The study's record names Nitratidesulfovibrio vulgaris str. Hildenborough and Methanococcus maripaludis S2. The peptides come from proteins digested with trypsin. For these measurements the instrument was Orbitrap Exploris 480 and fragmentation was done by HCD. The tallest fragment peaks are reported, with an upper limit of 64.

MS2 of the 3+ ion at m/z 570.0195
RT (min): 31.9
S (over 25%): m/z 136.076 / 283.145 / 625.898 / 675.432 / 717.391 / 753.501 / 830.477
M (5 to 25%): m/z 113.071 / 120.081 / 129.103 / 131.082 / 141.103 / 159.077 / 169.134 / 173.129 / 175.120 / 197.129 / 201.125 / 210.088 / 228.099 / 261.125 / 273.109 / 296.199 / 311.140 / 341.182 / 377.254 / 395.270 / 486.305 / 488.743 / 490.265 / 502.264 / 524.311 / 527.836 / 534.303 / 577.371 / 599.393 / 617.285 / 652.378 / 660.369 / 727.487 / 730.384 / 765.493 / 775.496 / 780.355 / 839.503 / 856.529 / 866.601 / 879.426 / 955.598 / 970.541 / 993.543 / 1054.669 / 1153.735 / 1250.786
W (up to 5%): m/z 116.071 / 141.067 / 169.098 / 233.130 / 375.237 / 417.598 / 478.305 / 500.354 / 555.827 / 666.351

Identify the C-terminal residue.
The residue is arginine (R).

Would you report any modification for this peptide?
No, there is none to report.

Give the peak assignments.
y_1 +R at 175.12, y_4 +PIT at 486.31, y_5 +L at 599.39, y_6 +K at 727.49, y_7 +E at 856.53, y_8 +V at 955.60, y_8++ at 478.31, y_9 +V at 1054.67, y_9++ at 527.84, y_10 +V at 1153.74, y_10++ at 577.37, y_11 +P at 1250.79, y_11++ at 625.90, y_12++ +V at 675.43, y_14++ +SI at 775.50, b_2 +GT at 159.08, y_7-NH3 at 839.50, b_2-H2O at 141.07, b_3-H2O at 228.10, b_4-H2O at 341.18, a_2 at 131.08, internal VPV at 296.20, internal VPVV at 395.27, internal PVVVE at 524.31

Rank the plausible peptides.
GTSIVPVVVEKLPITR [secure]
Likely also present: FYIGGIDSIR, 2+, precursor 570.81. Ions: b_2 at 311.14, y_3 at 375.24, y_4 at 490.27, y_6 at 660.37, y_7 at 717.39, y_8 at 830.48, y_9 at 993.54